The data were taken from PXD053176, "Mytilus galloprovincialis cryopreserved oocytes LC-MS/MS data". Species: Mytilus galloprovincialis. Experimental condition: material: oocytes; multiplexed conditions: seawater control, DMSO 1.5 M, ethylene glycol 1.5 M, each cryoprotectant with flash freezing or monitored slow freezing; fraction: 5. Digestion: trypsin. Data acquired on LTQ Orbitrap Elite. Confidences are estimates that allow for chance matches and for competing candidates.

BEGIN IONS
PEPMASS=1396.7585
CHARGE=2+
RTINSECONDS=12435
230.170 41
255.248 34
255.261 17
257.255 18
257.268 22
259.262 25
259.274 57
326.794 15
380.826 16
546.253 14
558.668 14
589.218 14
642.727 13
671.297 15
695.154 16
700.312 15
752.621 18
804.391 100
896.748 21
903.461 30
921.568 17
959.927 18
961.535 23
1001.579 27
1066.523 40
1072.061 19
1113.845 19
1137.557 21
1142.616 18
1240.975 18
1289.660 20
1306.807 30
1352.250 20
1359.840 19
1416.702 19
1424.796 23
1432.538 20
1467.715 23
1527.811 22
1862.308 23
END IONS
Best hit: (+229.16)-GATETDVYAILLEWPDSNLVK(+229.16) [0.90]
Modifications: a TMT 6/10/11-plex tag on the N-terminus and a TMT 6/10/11-plex tag on K21; Monoisotopic mass: 2791.5050 Da; Mass error: -0.9 ppm; Observed mass: 2791.502 Da
Identified fragments: 230.170 (cleaved tag), 804.391 (b6), 903.461 (b7), 1001.579 (y7), 1066.523 (b8), 1137.557 (b9)